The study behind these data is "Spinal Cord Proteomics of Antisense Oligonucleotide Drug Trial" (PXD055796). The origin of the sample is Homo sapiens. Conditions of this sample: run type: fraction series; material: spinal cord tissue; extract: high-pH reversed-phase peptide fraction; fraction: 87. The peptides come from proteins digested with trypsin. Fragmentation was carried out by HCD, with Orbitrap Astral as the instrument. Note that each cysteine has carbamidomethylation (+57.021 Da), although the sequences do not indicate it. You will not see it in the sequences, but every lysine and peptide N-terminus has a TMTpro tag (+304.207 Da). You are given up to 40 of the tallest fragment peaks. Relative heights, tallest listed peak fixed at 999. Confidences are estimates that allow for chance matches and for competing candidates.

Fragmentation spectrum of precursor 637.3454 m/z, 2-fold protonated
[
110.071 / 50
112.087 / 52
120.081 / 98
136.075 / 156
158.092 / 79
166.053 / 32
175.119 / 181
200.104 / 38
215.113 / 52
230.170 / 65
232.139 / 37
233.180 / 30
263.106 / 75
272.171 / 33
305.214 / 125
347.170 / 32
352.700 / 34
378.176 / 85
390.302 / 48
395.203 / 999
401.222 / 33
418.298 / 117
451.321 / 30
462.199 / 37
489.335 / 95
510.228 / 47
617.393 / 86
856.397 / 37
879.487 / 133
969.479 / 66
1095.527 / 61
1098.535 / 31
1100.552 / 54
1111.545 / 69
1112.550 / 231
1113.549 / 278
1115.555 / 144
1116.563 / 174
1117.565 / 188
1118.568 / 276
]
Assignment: LAQFDYGR (prob. 99%)
Modified residues: only the fixed ones
Molecular formula: C52[13C]7H89N13[15N]2O16
Theoretical neutral mass: 1272.6787 Da
Cleavages seen: 7 of 7
Observed mass: 1272.676 Da
Peak labels: 395.203 y3 | 175.119 y1 | 136.075 imm Y | 879.487 b5 | 305.214 tag ion | 418.298 b1 | 120.081 imm F | 489.335 b2 | 617.393 b3 | 378.176 y3-NH3 | 158.092 y1-NH3 | 215.113 y2-NH3 | 112.087 imm R-NH3 | 390.302 a1 | 510.228 y4 | 200.104 int AQ | 462.199 int AQFD | 232.139 y2 | 856.397 y7 | 347.170 int AQF